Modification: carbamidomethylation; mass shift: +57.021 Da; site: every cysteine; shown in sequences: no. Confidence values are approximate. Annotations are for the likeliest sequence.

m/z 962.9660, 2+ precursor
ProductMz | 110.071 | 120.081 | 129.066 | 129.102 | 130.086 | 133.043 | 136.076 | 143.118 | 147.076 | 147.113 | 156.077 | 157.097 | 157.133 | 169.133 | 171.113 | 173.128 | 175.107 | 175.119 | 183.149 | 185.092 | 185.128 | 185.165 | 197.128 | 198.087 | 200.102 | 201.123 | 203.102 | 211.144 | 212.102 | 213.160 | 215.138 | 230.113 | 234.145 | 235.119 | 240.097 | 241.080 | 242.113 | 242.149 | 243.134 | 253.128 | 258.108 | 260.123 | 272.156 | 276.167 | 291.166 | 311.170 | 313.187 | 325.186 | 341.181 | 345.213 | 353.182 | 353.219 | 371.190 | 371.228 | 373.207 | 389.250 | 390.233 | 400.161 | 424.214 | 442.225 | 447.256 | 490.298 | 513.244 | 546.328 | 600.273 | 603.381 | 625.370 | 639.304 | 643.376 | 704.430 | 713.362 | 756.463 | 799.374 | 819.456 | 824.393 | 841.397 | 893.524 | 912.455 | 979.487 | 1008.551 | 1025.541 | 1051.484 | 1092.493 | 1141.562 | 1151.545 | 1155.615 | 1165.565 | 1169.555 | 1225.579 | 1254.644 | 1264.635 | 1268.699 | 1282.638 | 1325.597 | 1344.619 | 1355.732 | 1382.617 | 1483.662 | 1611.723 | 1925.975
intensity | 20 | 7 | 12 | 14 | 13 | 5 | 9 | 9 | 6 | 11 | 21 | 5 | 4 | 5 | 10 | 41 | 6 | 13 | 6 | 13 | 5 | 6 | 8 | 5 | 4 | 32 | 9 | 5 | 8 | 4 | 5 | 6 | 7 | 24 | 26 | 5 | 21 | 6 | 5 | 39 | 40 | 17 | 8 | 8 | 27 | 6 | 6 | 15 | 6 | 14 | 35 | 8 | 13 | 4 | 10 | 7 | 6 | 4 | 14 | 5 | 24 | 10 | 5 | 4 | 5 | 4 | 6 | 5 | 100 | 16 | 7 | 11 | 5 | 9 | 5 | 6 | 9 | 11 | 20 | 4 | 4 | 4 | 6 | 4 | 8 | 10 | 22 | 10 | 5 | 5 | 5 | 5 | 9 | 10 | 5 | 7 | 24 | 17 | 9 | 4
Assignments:
175.119,y1
276.167,y2
389.250,y3
490.298,y4
603.381,y5
704.430,y6
819.456,y7
979.487,y8
1165.565,y9
1325.597,y10
1382.617,y11
1483.662,y12
1611.723,y14
201.123,b2
371.228,b4
353.219,b4-H2O
173.128,a2
212.102,int GAT-H2O
230.113,int GAT
242.149,int LGA
133.043,imm(C(cam))
Ranking:
* TVLGATGCWCDTLTLTR: 0.99
Mods: only the fixed ones | Formula: C81H133N23O27S2 | Calculated mass: 1923.9183 Da | Precursor error: -0.4 ppm | Bond coverage: 15 of 16 | Observed mass: 1923.917 Da

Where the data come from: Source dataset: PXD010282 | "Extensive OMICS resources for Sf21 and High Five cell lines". Organisms in this study: Spodoptera frugiperda and Trichoplusia ni. The sample: strain: Sf21; material: cells; extract: tryptic peptides, high pH reversed-phase prefractionated; method: MaxQuant Andromeda peak list, HCD FTMS. Protease used: trypsin. Note that fragments of known charge are reported as if singly charged.